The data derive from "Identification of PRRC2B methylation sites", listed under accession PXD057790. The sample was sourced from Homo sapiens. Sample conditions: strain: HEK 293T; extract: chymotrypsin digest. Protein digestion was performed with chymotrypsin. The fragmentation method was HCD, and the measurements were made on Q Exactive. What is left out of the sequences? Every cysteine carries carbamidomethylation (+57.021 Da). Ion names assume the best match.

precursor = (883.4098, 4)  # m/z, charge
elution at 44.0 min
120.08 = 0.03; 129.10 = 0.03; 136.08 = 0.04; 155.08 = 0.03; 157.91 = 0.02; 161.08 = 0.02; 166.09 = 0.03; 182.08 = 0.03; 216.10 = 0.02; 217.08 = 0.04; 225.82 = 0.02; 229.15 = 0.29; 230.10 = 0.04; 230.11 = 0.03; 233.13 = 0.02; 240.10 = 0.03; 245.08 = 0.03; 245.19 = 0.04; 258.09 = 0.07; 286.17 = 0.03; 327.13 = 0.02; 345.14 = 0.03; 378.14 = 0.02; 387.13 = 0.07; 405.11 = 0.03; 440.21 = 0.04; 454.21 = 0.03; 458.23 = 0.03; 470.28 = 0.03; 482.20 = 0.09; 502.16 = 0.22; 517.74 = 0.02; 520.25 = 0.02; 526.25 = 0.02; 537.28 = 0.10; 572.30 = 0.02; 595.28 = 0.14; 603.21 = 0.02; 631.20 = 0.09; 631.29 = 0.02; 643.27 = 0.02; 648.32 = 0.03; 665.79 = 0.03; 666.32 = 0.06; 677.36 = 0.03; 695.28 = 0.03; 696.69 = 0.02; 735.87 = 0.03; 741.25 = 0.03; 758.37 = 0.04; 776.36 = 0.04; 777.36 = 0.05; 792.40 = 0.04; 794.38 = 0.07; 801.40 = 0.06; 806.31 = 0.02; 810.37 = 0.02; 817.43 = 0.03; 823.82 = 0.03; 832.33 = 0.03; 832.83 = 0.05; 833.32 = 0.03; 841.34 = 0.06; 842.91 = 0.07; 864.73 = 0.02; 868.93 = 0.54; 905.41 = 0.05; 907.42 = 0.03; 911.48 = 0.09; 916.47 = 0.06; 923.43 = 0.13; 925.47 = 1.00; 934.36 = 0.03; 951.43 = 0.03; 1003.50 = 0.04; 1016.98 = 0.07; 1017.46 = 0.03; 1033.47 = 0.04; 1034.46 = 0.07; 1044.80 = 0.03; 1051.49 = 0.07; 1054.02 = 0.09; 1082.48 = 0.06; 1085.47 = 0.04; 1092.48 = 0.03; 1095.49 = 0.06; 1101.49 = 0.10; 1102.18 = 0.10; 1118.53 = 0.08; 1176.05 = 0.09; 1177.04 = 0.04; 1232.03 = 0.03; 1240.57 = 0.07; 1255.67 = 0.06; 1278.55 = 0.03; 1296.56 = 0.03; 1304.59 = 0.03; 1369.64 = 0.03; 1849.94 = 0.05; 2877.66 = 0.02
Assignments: 229.15 [y2 +PL], 286.17 [y3 +G], 537.28 [y5 +HN], 666.32 [y6 +E], 794.38 [y7 +Q], 923.43 [y8 +E], 1051.49 [y9 +Q], 526.25 [y9²⁺], 841.34 [y14²⁺], 217.08 [b2 +SE], 345.14 [b3 +Q], 482.20 [b4 +H], 595.28 [b5 +I], 810.37 [b7 +SQ], 868.93 [b15²⁺], 1849.94 [b16 +I], 925.47 [b16²⁺], 1054.02 [b18²⁺ +PC], 1118.53 [b19²⁺ +E], 1176.05 [b20²⁺ +D], 1240.57 [b21²⁺ +E], 1304.59 [b22²⁺ +Q], 1082.48 [b27³⁺], 1101.49 [b28³⁺ +G], 520.25 [y5-NH3], 648.32 [y6-H2O], 776.36 [y7-H2O], 777.36 [y7-NH3], 905.41 [y8-H2O], 1033.47 [y9-H2O], 1034.46 [y9-NH3], 517.74 [y9-NH3²⁺], 832.33 [y14-H2O²⁺], 832.83 [y14-NH3²⁺], 1232.03 [y21-NH3²⁺], 327.13 [b3-H2O], 916.47 [b16-H2O²⁺], 454.21 [a4], 155.08 [int(GP)], 216.10 [int(SQ)], 230.10 [int(PC-CO)], 245.08 [int(ED)], 258.09 [int(PC)], 387.13 [int(PCE)], 405.11 [int(CED)], 458.23 [int(LQES)], 502.16 [int(PCED)], 631.20 [int(PCEDE)]
Best match: SEQHISQLQESIRAEIPCEDEQEQEHNGPL (secure)
PTMs: only the fixed ones
Share of listed intensity explained: 71%
Bonds covered: 17 of 29
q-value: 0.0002
Protein match: SRSF protein kinase 1 (SRPK1, Q96SB4)
Location: 438-467
Neutral mass: 3529.610 Da